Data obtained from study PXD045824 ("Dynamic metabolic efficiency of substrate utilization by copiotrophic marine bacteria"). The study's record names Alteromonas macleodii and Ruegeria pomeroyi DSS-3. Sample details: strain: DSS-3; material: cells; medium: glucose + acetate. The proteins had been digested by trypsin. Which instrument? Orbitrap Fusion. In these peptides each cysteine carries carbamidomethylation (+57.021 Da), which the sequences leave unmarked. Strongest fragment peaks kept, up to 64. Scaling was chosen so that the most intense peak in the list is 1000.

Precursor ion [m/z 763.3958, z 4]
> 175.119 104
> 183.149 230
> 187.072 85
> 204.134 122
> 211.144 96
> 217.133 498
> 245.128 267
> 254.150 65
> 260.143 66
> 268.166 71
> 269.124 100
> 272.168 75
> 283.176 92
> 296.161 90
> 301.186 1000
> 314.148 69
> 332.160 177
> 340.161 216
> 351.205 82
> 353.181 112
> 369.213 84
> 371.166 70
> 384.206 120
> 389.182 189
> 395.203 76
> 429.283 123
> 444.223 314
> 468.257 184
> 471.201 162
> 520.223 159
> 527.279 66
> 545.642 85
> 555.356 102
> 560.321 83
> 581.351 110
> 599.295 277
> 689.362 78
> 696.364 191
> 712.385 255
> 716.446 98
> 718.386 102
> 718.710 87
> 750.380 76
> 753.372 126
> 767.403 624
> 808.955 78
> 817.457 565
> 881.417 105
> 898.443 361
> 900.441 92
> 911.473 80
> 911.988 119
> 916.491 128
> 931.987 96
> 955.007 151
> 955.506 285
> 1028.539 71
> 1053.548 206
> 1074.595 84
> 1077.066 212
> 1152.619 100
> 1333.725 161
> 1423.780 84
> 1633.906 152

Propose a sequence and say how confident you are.
1) ADIKPGNAMPFSGMPIGTIVHNIEMKPGK - 0.99

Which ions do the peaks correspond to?
| m/z | ion |
|---|---|
| 183.149 | int PI-CO |
| 187.072 | b2 |
| 204.134 | y2 |
| 211.144 | int PI |
| 217.133 | int PF-CO |
| 245.128 | int PF |
| 254.150 | b5-H2O^2+ |
| 260.143 | int MK |
| 268.166 | int PIG |
| 269.124 | int PGN |
| 283.176 | y3-H2O |
| 301.186 | y3 |
| 314.148 | int PFS-H2O |
| 332.160 | int PFS |
| 340.161 | int PGNA |
| 369.213 | int PIGT |
| 384.206 | b8^2+ |
| 389.182 | int PFSG |
| 429.283 | y4 |
| 471.201 | int PGNAM |
| 520.223 | int PFSGM |
| 527.279 | y9^2+ |
| 560.321 | y5 |
| 689.362 | y6 |
| 696.364 | b7 |
| 712.385 | y13^2+ |
| 718.386 | y20^3+ |
| 750.380 | b22^3+ |
| 767.403 | b8 |
| 817.457 | y15^2+ |
| 881.417 | b9-NH3 |
| 898.443 | b9 |
| 916.491 | y8 |
| 955.007 | y18^2+ |
| 955.506 | y27^3+ |
| 1028.539 | y19^2+ |
| 1053.548 | y9 |
| 1077.066 | y20^2+ |
| 1152.619 | y10 |
| 1423.780 | y13 |
| 1633.906 | y15 |

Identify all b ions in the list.
b2, b7, b8, b9 and b22.

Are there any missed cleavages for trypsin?
No, none.

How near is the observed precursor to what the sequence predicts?
m/z (calc) = 763.3961; error = -0.3 ppm.

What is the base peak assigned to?
What appears at m/z 301.186 is y3, namely the last 3 residues (PGK), charge 1+.